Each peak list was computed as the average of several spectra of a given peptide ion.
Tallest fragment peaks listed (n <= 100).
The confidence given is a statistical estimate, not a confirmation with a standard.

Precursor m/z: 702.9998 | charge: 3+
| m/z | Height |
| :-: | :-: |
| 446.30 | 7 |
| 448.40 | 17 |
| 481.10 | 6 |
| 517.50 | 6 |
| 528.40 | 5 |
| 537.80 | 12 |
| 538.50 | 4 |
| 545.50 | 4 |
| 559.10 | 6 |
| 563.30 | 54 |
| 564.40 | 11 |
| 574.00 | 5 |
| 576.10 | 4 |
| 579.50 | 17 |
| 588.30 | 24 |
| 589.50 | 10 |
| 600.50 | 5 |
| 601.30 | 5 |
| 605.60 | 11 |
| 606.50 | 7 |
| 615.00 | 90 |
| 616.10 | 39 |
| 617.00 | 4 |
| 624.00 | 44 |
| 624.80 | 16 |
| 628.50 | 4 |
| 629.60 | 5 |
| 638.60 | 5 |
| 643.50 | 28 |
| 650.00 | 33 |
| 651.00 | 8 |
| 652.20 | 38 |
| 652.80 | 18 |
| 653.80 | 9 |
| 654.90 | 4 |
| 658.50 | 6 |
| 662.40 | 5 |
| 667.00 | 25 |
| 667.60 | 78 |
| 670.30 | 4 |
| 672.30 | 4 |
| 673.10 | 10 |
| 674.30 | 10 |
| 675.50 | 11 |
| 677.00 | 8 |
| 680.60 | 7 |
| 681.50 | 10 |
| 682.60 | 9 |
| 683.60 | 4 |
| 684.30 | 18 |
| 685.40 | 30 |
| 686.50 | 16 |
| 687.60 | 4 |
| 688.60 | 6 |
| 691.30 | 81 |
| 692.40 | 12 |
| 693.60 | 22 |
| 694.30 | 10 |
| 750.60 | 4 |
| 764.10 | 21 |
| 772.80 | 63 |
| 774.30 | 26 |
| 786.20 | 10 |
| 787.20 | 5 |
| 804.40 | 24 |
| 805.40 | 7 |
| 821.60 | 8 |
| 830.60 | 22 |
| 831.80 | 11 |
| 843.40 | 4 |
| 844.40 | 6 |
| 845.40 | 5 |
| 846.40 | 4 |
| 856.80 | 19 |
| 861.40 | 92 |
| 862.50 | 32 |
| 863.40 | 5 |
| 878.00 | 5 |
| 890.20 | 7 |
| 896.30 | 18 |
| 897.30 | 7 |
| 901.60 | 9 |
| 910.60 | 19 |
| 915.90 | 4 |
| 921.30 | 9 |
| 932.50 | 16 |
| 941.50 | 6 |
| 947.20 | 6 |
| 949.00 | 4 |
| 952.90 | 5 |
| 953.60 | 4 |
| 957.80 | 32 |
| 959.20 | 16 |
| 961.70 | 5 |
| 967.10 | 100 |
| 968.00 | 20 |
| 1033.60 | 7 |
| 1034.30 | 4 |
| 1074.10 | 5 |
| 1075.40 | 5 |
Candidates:
1. HC(cam)PFGGSFALTAGLQDC(cam)IR 99%
Modified residues: carbamidomethylation on C2 and carbamidomethylation on C17 | Molecular formula: C91H139N27O27S2 | Bonds covered: 10 of 18 | Protein match: Nicotinate phosphoribosyltransferase (Naprt, Q6XQN1) | Taxon: Rattus norvegicus
Matched peaks: b18 2+ at 967.10, y7 at 861.40, b12-H2O 2+ at 615.00, y5 at 691.30, b15 2+ at 772.80, y4 at 563.30, b12 2+ at 624.00, b13 2+ at 652.20, y7 isotope at 862.50, b13-H2O 2+ at 643.50, y6 at 804.40, b11 2+ at 588.30, b16 2+ at 830.60, y16 2+ at 856.80, b17 2+ at 910.60, b11-H2O 2+ at 579.50, y3 at 448.40, y8 at 932.50, y5 isotope at 692.40, b10 2+ at 537.80, y4 isotope at 564.40, y6 isotope at 805.40, y9 at 1033.60

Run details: Species of origin: Rattus norvegicus. Fragmented using CID. Expect fragment mass errors of up to 0.5 m/z.